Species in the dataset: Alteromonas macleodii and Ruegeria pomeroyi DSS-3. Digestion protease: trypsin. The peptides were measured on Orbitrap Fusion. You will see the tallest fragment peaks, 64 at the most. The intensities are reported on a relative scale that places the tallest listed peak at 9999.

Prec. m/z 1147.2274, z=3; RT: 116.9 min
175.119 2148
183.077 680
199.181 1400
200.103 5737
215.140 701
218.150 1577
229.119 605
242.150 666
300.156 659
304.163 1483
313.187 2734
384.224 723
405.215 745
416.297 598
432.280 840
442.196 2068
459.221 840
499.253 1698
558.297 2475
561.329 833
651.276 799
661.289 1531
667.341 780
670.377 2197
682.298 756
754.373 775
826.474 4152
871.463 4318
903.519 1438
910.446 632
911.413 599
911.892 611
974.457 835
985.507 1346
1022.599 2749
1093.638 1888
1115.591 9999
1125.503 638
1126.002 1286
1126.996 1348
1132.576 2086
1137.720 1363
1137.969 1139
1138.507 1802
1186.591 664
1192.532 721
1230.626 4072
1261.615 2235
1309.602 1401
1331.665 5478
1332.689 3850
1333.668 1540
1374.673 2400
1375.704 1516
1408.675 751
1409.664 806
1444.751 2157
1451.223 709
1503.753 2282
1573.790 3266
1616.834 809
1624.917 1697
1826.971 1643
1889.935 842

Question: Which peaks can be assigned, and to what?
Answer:
  1115.59 y10
  200.10 b2
  1331.67 y12
  1230.63 y11
  1573.79 y14
  313.19 b3
  558.30 y10^2
  1444.75 y13
  442.20 int(PDTQ)
  499.25 b5
  218.15 y2
  903.52 y8
  1309.60 b13
  432.28 y4
  974.46 b10
  561.33 y5
  667.34 b7
  754.37 b8
  1408.68 b14
  384.22 b4
  215.14 int(IT)
  183.08 b2-NH3
  242.15 int(QL)
  300.16 int(LAD)
  229.12 int(VE)

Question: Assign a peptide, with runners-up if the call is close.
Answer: AQLADPASGYTSFVSTGNVEITDPDTQIETLAK (prob. 0.99)
Probable second peptide in the scan: QYLSGELELEFNPQGTLAER/2 at m/z 1147.57, with y1 175.12, y2 304.16, b3 405.22, y8 871.46, y9 985.51, y10 1132.58, y11 1261.62, y14 1616.83, y17 1889.94